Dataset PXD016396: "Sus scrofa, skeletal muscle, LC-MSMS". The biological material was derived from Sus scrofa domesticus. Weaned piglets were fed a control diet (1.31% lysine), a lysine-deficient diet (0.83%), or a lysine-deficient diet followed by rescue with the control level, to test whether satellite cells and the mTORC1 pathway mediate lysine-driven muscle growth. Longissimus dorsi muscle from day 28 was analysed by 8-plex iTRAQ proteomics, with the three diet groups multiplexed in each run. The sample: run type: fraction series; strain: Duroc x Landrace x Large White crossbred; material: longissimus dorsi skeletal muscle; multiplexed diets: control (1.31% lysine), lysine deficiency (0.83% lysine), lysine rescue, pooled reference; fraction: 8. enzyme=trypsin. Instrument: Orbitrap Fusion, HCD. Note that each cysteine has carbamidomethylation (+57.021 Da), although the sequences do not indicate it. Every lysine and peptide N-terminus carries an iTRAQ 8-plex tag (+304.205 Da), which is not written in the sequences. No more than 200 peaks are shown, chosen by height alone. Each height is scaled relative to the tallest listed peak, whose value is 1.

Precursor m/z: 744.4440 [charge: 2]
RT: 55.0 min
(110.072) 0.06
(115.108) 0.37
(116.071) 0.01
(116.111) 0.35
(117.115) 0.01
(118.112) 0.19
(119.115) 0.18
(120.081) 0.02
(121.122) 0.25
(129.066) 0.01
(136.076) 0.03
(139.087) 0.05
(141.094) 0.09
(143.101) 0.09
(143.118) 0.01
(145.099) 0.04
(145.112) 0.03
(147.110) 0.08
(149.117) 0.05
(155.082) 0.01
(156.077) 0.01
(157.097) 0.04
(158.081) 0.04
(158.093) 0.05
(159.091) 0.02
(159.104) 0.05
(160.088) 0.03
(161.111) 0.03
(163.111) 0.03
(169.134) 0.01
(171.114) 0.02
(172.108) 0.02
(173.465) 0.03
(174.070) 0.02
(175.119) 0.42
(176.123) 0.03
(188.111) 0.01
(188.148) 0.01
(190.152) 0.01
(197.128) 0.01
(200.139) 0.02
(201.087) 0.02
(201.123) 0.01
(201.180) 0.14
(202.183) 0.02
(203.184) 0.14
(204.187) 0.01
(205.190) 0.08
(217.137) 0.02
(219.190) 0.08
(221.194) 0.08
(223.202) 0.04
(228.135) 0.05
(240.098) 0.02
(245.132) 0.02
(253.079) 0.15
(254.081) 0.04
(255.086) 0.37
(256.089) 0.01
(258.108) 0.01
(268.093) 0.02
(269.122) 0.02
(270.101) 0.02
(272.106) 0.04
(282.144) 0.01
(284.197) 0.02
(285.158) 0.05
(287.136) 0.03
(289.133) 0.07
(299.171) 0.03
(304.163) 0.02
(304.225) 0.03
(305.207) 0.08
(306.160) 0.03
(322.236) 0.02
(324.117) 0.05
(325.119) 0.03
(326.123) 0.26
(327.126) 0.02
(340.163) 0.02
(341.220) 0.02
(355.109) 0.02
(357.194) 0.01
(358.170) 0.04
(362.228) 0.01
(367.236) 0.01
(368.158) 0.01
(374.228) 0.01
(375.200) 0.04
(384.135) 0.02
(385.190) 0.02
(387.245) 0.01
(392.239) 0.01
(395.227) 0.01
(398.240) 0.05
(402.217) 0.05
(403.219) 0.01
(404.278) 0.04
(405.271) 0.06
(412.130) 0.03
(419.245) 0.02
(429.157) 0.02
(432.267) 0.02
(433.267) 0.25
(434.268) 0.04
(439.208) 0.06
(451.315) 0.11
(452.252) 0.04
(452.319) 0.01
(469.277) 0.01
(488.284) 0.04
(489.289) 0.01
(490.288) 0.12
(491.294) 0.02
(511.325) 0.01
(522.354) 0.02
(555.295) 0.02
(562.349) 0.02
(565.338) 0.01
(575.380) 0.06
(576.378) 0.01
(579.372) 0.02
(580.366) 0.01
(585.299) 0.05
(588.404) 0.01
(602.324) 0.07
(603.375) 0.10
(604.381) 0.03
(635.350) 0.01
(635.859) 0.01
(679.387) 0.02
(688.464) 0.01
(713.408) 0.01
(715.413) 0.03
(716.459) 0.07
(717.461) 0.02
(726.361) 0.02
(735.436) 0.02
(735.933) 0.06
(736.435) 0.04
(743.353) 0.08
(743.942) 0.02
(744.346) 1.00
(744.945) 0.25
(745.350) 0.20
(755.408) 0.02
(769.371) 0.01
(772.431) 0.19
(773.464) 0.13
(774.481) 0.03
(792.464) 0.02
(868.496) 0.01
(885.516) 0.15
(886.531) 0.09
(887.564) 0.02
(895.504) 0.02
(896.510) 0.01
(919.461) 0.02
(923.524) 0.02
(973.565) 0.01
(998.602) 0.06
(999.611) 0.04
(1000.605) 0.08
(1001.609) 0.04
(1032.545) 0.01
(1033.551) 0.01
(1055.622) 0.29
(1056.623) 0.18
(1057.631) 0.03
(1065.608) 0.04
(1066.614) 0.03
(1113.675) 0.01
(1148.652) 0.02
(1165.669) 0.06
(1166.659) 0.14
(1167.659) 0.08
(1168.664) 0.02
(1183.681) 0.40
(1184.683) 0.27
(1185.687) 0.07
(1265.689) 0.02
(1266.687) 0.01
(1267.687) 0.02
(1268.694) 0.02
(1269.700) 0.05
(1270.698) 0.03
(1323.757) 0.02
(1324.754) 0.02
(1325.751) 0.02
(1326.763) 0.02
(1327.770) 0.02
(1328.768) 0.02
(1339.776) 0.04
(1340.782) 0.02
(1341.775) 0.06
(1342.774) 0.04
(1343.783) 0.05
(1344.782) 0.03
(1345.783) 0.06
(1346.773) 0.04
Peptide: QGLLGINIAER, probability 0.99
Monoisotopic mass: 1486.8774 Da
Mass error: -2.7 ppm
Share of listed intensity explained: 37%
Backbone bonds with an ion: 10 of 10
Observed mass: 1486.873 Da
Stretches of unproven order: none
Marked peaks: 115.11 is reporter ion; 116.11 is reporter ion; 117.12 is reporter ion; 118.11 is reporter ion; 119.12 is reporter ion; 121.12 is reporter ion; 158.09 is y(1)-NH3; 175.12 is y(1); 176.12 is y(1)+i; 284.20 is int GLL; 285.16 is int GIN; 287.14 is y(2)-NH3; 299.17 is int NIA; 304.16 is y(2); 341.22 is int INI; 357.19 is y(3)-H2O; 358.17 is y(3)-NH3; 375.20 is y(3); 398.24 is int LGIN; 405.27 is a(1); 433.27 is b(1); 434.27 is b(1)+i; 488.28 is y(4); 489.29 is y(4)+i; 490.29 is b(2); 491.29 is b(2)+i; 575.38 is a(3); 576.38 is a(3)+i; 585.30 is y(5)-NH3; 602.32 is y(5); 603.38 is b(3); 604.38 is b(3)+i; 688.46 is a(4); 715.41 is y(6); 716.46 is b(4); 717.46 is b(4)+i; 735.44 is parent-H2O^2; 735.93 is parent-NH3^2; 736.44 is parent-NH3^2+i; 755.41 is y(7)-NH3; 772.43 is y(7); 868.50 is y(8)-NH3; 885.52 is y(8); 998.60 is y(9); 999.61 is y(9)+i; 1000.61 is b(7); 1001.61 is b(7)+i; 1055.62 is y(10); 1056.62 is y(10)+i; 1057.63 is y(10)+2i; 1113.68 is b(8)